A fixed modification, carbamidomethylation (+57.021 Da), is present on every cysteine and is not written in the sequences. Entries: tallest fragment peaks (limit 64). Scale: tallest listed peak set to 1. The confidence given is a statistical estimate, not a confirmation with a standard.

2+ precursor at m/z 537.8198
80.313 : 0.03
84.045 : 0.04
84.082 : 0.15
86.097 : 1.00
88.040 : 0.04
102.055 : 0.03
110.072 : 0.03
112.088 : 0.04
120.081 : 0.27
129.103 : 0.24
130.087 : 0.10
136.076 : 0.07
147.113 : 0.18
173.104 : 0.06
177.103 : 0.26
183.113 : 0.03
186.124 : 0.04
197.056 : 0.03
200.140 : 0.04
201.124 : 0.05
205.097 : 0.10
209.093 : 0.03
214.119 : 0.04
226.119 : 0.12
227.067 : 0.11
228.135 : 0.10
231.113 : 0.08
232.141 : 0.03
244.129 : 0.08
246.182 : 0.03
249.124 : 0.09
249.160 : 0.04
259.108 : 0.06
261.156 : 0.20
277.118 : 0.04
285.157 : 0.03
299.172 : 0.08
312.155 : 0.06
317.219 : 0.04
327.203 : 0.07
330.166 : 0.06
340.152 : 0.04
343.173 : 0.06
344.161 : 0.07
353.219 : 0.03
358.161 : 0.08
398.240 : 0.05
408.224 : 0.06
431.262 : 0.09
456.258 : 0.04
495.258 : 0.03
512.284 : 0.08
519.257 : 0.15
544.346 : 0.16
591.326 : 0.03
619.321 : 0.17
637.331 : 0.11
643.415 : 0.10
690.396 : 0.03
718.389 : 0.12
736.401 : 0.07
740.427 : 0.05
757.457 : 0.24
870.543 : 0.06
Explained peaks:
imm K-NH3: 84.082
imm L/I: 86.097
imm F: 120.081
y1-H2O: 129.103
y1-NH3: 130.087
y1: 147.113
a2: 177.103
NV-CO internal: 186.124
IN-CO internal: 200.140
b2: 205.097
NV internal: 214.119
IN internal: 228.135
y2: 246.182
NAV internal: 285.157
LNA internal: 299.172
y3: 317.219
INV internal: 327.203
VLNA internal: 398.240
y4: 431.262
y5: 544.346
y6: 643.415
y7-NH3: 740.427
y7: 757.457
y8: 870.543
Hits:
1. GFINVLNAVK (very strong)
Modified residues: none
Error: +1.6 ppm
Bond coverage: 8 of 9
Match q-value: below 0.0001
Order not fixed by the main ion series: G1-F2

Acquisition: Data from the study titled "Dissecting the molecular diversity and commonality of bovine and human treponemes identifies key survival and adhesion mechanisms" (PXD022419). The sample: organism: Treponema phagedenis; material: cell pellet. Protease: trypsin. Source instrument: Q Exactive.